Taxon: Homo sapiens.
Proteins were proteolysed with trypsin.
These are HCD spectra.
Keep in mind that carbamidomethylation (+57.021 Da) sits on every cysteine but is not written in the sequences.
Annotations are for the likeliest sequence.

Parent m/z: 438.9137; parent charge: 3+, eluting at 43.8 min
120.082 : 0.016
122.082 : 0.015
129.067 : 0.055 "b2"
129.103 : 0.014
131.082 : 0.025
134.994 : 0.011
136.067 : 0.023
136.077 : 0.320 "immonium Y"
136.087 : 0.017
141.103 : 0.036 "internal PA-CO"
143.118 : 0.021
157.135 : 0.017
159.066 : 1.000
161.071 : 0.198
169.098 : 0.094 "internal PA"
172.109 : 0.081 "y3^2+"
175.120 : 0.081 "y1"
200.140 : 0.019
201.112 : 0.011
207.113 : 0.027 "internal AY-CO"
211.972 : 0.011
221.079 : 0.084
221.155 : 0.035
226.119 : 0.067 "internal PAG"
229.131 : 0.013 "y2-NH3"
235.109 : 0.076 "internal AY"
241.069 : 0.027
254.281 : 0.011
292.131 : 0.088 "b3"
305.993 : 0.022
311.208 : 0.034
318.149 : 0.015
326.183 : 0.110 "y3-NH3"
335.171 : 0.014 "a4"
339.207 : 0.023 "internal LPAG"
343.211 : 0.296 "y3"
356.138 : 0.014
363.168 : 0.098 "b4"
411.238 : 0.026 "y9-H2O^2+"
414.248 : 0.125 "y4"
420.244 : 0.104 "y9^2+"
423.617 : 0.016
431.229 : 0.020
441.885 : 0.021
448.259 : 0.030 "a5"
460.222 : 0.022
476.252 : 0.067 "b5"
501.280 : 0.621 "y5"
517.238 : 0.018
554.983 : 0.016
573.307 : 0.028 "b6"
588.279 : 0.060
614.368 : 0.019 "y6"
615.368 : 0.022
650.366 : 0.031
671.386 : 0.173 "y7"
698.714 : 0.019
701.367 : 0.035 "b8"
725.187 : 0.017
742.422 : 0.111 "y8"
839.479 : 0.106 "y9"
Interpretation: GAYALPAGLSAPAR - almost certain, 99%
Modified residues: none | Formula: C59H95N17O17 | Precursor mass error: +7.7 ppm | Share of listed intensity explained: 61% | Protein's organism: Homo sapiens